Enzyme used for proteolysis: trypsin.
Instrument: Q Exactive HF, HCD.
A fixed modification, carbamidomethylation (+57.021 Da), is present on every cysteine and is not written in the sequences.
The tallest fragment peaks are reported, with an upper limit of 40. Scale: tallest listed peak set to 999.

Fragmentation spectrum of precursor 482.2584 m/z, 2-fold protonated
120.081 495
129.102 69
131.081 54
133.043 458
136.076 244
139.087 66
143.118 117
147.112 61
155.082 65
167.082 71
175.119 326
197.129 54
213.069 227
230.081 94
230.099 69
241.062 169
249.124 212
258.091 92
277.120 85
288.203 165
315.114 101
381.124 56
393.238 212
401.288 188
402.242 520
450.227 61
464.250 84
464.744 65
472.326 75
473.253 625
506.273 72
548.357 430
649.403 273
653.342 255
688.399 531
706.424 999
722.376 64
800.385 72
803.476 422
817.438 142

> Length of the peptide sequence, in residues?
8 residues long.

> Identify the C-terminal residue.
It is arginine (R).

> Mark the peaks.
imm(F) 120.081 | a1 133.043 | internal PG 155.082 | y1 175.119 | internal TF 249.124 | b2 258.091 | y2 288.203 | b3 315.114 | y7-H2O²⁺ 393.238 | y3 401.288 | y7²⁺ 402.242 | p-H2O²⁺ 473.253 | y4 548.357 | y5 649.403 | y6 706.424 | y7 803.476

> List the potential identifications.
CPGTFLLR (99%)

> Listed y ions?
y1, y2, y3, y4, y5, y6 and y7.

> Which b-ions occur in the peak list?
b2 and b3.

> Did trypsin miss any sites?
Zero.

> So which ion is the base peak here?
For m/z 706.424, the assignment is y6: the last 6 residues (GTFLLR), charge 1+.